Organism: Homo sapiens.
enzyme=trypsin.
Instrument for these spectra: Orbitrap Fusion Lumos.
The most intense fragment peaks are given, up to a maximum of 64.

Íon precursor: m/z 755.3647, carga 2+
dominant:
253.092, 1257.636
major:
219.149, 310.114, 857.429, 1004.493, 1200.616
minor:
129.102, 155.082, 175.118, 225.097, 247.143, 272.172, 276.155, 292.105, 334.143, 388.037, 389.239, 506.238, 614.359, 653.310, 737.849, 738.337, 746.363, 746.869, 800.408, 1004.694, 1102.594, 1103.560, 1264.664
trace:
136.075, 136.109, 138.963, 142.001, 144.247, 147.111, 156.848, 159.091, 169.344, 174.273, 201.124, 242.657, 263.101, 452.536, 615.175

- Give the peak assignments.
  155.082,internal GP
175.118,y1
219.149,internal VF-CO
225.097,a2
247.143,internal VF
253.092,b2
272.172,y2
292.105,b3-H2O
310.114,b3
506.238,b5
653.310,b6
746.363,p-H2O++
746.869,p-H2O++ iso1
800.408,y7
857.429,y8
1004.493,y9
1103.560,y10
1200.616,y11
1257.636,y12

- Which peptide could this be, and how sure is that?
  DHGPVFGPCSQLPR - confident